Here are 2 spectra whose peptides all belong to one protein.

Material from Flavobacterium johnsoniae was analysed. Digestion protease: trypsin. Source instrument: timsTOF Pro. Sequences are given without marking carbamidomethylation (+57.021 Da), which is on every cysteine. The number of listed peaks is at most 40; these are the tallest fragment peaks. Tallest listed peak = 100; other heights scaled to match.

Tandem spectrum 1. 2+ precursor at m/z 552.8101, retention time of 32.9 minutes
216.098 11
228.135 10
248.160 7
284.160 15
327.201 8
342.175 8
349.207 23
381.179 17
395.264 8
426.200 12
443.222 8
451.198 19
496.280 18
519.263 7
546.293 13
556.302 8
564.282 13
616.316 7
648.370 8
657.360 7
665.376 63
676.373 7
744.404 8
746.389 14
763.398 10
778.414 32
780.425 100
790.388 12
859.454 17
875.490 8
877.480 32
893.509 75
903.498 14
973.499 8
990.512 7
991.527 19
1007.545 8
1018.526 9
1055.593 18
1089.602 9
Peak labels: 451.198 is y4+, 564.282 is y5+, 778.414 is y7+, 877.480 is y8+, 991.527 is y9+, 228.135 is b2+, 327.201 is b3+
Proposed peptide: INVITLGCSK, 99%

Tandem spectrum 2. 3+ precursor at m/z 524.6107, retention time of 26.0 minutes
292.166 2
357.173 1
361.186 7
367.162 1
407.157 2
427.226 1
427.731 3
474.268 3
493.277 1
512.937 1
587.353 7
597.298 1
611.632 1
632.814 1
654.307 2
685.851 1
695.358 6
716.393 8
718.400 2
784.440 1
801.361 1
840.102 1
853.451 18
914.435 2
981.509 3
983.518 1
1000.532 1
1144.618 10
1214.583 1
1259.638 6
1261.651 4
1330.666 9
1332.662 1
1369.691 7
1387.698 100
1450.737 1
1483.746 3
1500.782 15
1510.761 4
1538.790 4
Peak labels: 361.186 is y3+, 474.268 is y4+, 587.353 is y5+, 716.393 is y6+, 853.451 is y7+, 427.226 is y7++, 1144.618 is y9+, 1259.638 is y10+, 1330.666 is y11+, 1387.698 is y12+, 1500.782 is y13+, 1369.691 is y12-H2O+, 1483.746 is y13-NH3+, 292.166 is int(YK), 407.157 is int(GADY), 493.277 is int(HELL)
Proposed peptide: ALGADYKHELLGER, 99%

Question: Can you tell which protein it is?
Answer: Ribosomal protein uS12 methylthiotransferase RimO (rimO, A5FA30).

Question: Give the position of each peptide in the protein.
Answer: INVITLGCSK (11-20), ALGADYKHELLGER (122-135).

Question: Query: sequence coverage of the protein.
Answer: They account for 24 of the protein's 437 residues (5%).